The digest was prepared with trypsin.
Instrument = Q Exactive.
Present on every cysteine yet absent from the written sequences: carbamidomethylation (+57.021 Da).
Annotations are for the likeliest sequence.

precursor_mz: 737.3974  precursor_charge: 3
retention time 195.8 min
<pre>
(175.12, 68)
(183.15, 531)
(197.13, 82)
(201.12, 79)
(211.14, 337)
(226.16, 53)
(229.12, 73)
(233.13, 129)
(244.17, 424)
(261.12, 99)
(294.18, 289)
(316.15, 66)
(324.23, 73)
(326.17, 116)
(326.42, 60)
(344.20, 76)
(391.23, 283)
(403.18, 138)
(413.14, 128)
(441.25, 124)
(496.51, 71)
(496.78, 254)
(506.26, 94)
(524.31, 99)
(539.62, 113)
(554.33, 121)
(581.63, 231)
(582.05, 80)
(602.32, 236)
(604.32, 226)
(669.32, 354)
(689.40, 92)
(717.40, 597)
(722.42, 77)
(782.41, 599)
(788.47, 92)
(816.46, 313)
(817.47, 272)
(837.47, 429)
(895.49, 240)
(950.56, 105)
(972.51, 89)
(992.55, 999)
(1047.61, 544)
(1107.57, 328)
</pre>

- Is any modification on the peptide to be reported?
  No, none.

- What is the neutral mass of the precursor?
  A neutral mass of 2209.170 Da follows from (m/z − 1.00728) × 3.

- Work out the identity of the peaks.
  183.15 int. PL-CO | 197.13 int. PV | 201.12 int. SL | 211.14 int. PL | 226.16 y2-H2O | 229.12 int. LD | 233.13 a2 | 244.17 y2 | 261.12 b2 | 294.18 int. PPV | 316.15 int. SLD | 324.23 int. PLL | 326.17 int. LDP | 344.20 int. PVF | 391.23 y3 | 403.18 int. SSLD | 441.25 int. PPVF | 496.78 y8(2+) | 506.26 y4 | 554.33 int. PPVFL | 602.32 y10-NH3(2+) | 604.32 b5 | 669.32 y5 | 689.40 a6 | 717.40 b6 | 782.41 y6 | 816.46 b7 | 895.49 y7 | 972.51 b9-H2O | 992.55 y8 | 1107.57 y9

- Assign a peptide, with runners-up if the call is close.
  YPPVFLVSSLDPLLYDFPK, probability 99%

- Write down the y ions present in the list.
  y2, y3, y4, y5, y6, y7, y8 and y9.

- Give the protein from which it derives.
  Immunity-related GTPase family M protein 1 (Irgm1, Q60766), residues 225 to 243 (shared; other genes: 1).

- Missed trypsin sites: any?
  The peptide contains none.